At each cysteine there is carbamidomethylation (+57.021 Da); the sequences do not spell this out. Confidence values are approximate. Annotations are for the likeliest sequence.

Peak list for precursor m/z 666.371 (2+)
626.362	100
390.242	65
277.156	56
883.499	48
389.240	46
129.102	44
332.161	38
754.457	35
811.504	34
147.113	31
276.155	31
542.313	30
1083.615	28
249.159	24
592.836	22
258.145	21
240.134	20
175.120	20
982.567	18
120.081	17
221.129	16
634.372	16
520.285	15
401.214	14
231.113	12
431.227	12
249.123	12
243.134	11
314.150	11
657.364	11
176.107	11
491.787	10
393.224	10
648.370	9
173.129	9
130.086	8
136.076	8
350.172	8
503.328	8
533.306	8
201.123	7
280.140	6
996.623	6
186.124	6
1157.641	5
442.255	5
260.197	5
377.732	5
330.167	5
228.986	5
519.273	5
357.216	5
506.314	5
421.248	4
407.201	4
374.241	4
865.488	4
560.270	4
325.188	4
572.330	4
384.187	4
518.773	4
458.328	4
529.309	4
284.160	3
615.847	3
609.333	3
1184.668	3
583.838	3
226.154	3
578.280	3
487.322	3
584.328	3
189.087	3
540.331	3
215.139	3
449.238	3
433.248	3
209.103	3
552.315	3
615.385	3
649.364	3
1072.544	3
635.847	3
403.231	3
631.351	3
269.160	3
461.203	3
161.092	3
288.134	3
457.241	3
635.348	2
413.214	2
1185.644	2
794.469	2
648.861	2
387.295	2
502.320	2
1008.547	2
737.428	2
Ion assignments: y_1-H2O+ (129.102) | y_7+ (811.504) | y_1+ (147.113) | precursor-CH4SO++ (634.372) | precursor-H2O++ (657.364) | y_1-NH3+ (130.086) | y_9+ (996.623) | a_11+ (1157.641) | y_2+ (260.197) | y_3-NH3+ (357.216) | y_3+ (374.241) | y_10++ (572.330) | y_11++ (615.847) | y_4+ (487.322) | b_2+ (189.087) | y_10-CH4SO++ (540.331) | y_5+ (615.385) | b_10+ (1072.544) | a_2+ (161.092) | b_5-CH4SO+ (457.241) | b_11+ (1185.644) | y_7-NH3+ (794.469) | b_10-CH4SO+ (1008.547)
ID: TSM[+15.9949]GKPVQINLK
Confidence: good
Modified residues: oxidation on M3
Molecular formula: C57H102N16O18S
Theoretical neutral mass: 1330.7279 Da
Backbone bonds with an ion: 9 of 11
Observed mass: 1330.727 Da

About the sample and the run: Proteins were digested with trypsin. Spectra from Orbitrap Exploris 480, fragmentation method HCD.